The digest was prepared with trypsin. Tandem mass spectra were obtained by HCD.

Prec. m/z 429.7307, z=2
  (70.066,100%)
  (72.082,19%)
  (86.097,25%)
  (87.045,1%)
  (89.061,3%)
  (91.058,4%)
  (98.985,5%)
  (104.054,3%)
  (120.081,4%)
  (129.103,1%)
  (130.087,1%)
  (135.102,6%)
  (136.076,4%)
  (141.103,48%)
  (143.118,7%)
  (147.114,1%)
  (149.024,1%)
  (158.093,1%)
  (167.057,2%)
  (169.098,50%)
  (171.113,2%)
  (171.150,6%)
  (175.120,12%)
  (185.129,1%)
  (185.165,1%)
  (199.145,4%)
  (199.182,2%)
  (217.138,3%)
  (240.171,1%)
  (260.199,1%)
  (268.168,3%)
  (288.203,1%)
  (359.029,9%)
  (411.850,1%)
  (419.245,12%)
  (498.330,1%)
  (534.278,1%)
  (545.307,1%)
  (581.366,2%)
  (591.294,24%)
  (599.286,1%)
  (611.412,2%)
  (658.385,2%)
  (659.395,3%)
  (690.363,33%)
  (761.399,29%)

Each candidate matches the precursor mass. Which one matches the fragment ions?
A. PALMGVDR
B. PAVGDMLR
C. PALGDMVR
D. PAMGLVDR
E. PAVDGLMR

Answer: B

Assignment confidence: 99%
Ions assigned:
| m/z | ion |
|---|---|
| 70.066 | immonium P |
| 72.082 | immonium V |
| 86.097 | immonium L/I |
| 104.054 | immonium M |
| 141.103 | a2 |
| 143.118 | internal-AV-CO |
| 158.093 | y1-NH3 |
| 169.098 | b2 |
| 171.113 | internal-AV |
| 175.120 | y1 |
| 240.171 | a3 |
| 268.168 | b3 |
| 288.203 | y2 |
| 419.245 | y3 |
| 534.278 | y4 |
| 591.294 | y5 |
| 690.363 | y6 |
| 761.399 | y7 |